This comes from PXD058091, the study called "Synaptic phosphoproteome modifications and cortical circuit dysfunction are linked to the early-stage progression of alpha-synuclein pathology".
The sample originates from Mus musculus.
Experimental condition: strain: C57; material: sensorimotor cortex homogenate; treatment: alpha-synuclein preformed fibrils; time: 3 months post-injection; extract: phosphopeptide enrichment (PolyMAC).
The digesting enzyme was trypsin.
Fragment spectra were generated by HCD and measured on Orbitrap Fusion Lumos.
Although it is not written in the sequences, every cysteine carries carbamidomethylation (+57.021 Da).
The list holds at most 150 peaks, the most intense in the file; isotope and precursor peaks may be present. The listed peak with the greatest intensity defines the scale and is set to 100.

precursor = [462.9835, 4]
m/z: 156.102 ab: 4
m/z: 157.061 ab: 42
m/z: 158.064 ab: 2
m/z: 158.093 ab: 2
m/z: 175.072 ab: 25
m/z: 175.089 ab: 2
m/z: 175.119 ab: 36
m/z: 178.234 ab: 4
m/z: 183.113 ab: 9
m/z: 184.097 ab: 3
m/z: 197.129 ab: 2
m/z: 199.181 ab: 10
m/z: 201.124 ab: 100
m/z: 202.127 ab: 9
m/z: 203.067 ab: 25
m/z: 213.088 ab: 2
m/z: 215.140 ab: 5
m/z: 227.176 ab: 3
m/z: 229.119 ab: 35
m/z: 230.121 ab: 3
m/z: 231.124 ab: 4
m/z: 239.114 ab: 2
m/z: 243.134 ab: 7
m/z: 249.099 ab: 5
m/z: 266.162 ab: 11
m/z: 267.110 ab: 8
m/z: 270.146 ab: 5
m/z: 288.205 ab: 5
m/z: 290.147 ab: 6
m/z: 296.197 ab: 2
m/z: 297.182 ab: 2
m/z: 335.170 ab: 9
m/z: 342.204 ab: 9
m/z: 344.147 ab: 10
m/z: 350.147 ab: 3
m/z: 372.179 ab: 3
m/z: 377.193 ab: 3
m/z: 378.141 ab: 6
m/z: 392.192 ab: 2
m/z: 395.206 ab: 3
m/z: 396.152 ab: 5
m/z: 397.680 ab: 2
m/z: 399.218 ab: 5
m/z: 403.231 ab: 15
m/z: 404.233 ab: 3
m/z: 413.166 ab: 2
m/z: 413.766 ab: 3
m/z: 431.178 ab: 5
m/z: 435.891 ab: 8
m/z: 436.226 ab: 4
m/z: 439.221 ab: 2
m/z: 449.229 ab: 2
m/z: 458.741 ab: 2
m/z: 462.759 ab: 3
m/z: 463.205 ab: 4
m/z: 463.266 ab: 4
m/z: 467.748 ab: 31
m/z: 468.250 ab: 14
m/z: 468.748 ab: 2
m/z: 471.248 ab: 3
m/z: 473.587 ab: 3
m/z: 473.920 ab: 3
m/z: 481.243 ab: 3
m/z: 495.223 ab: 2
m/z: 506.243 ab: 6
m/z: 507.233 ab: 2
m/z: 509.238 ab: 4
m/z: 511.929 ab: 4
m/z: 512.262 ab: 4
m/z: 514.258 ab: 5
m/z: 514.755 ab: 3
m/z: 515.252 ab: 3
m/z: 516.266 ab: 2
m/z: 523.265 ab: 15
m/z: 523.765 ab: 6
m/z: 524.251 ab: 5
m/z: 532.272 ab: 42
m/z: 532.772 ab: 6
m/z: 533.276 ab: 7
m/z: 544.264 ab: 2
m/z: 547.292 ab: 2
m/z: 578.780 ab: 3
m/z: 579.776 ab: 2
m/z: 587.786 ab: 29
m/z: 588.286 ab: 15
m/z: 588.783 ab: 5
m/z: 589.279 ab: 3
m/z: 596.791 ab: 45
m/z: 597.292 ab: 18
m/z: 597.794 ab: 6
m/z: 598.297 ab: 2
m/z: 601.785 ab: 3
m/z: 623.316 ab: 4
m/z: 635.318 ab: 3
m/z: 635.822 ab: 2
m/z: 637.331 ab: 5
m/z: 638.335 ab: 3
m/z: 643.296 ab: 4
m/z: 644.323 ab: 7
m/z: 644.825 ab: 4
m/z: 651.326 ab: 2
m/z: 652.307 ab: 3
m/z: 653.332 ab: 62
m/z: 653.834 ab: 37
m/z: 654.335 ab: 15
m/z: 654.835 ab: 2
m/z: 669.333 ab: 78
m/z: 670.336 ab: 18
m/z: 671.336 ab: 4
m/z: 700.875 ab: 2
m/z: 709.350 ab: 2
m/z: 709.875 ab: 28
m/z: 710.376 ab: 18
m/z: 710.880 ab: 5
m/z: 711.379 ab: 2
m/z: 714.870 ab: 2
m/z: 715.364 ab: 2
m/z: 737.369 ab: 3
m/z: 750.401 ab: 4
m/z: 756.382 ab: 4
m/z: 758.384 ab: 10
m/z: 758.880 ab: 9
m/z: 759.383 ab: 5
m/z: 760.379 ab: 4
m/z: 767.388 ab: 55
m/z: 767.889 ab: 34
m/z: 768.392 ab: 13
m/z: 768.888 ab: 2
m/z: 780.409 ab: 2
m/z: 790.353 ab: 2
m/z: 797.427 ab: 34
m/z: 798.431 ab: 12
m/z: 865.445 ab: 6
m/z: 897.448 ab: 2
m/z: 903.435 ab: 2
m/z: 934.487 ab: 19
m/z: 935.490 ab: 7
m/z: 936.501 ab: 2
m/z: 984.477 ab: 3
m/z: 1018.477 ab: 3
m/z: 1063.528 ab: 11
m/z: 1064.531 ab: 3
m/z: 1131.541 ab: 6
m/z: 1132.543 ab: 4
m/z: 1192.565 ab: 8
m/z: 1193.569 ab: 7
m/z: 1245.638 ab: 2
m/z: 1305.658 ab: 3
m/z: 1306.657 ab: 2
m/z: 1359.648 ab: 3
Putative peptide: SDIDLLEEHKHELDR, 99%
Modifications: none | Molecular formula: C78H125N23O29 | Precursor error: +1.9 ppm | Bond coverage: 13 of 14 | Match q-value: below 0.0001 | Source protein: Disheveled-associated activator of morphogenesis 1 (Daam1, Q8BPM0) | Protein positions: 738-752
Ions assigned: y1 (175.119); y2 (290.147); y3 (403.231); y4 (532.272); y5 (669.333); y5^2 (335.170); y6 (797.427); y6^2 (399.218); y7 (934.487); y7^2 (467.748); y8 (1063.528); y9 (1192.565); y9^2 (596.791); y10 (1305.658); y10^2 (653.332); y10^3 (435.891); y11^2 (709.875); y11^3 (473.587); y12^2 (767.388); y12^3 (511.929); b2 (203.067); b4 (431.178); b5 (544.264); y1-NH3 (158.093); y4-H2O (514.258); y4-NH3 (515.252); y5-H2O (651.326); y5-NH3 (652.307); y6-NH3 (780.409); y7-H2O^2 (458.741); y8-H2O^2 (523.265); y9-H2O^2 (587.786); y10-H2O^2 (644.323); y11-H2O^2 (700.875); y12-H2O^2 (758.384); b4-H2O (413.166); a2 (175.072); a5 (516.266); int LL-CO (199.181); int DI-CO (201.124); int LE-CO (215.140); int LL (227.176); int DI (229.119); int EH-CO (239.114); int LE (243.134); int EH-H2O (249.099); int HK (266.162); int EH (267.110); int IDL (342.204); int DID (344.147); int LEE (372.179); int EHK-H2O (377.193); int EEH-H2O (378.141); int EHK (395.206); int EEH (396.152); int DLLE (471.248); int HELD (495.223); int LEEH (509.238); int EEHK (524.251); int DI-CO isotope (202.127); int DI isotope (230.121); y3 isotope (404.233); y10^3 isotope (436.226); y7^2 isotope (468.250); y7^2 2nd isotope (468.748); y11^3 isotope (473.920); y12^3 isotope (512.262); y8-H2O^2 isotope (523.765); y4 isotope (533.276); y9-H2O^2 isotope (588.286); y9-H2O^2 2nd isotope (588.783); y9-H2O^2 3rd isotope (589.279); y9^2 isotope (597.292); y9^2 2nd isotope (597.794); y9^2 3rd isotope (598.297); y10-H2O^2 isotope (644.825); y10^2 isotope (653.834); y10^2 2nd isotope (654.335); y10^2 3rd isotope (654.835); y5 isotope (670.336); y5 2nd isotope (671.336); y11^2 isotope (710.376); y11^2 2nd isotope (710.880); y11^2 3rd isotope (711.379); y12-H2O^2 isotope (758.880); y12-H2O^2 2nd isotope (759.383); y12^2 isotope (767.889); y12^2 2nd isotope (768.392); y12^2 3rd isotope (768.888); y6 isotope (798.431); y7 isotope (935.490); y7 2nd isotope (936.501); y8 isotope (1064.531); y9 isotope (1193.569); y10 isotope (1306.657)